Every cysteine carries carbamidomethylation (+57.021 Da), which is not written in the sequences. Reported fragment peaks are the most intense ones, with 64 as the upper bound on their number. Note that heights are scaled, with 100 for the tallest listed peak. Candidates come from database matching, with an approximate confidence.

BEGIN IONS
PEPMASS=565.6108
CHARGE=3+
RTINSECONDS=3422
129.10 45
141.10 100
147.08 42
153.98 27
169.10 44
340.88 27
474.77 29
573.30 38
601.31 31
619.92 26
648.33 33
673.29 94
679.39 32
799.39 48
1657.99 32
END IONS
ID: PAGSSTMDGLREKAFQ [strong]
PTMs: none | Monoisotopic mass: 1693.8094 Da | Error: +0.7 ppm | Intensity explained: 46% | Cleavages seen: 5 of 15 | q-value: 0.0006 | Protein: 26S proteasome regulatory subunit 10B (LOC113494826, A0A7E5VLC9) | Residues: 2-17 | Measured neutral mass: 1693.811 Da | Order not fixed by the main ion series: G3-S5, T6-D8, G9-F15
Peak assignments:
- 141.10: a2
- 147.08: y1
- 169.10: b2
- 474.77: y8^2
- 648.33: y11^2
- 799.39: y15^2

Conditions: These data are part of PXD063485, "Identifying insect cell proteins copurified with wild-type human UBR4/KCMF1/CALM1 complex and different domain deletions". Sample: Trichoplusia ni. Sample details: strain: High Five cells; material: purified recombinant human UBR4/KCMF1/CALM1 complex with copurified insect proteins; extract: HisTrap affinity and size-exclusion purification. Digest: Asp-N. Precursors were fragmented using HCD; instrument: Orbitrap Exploris 480.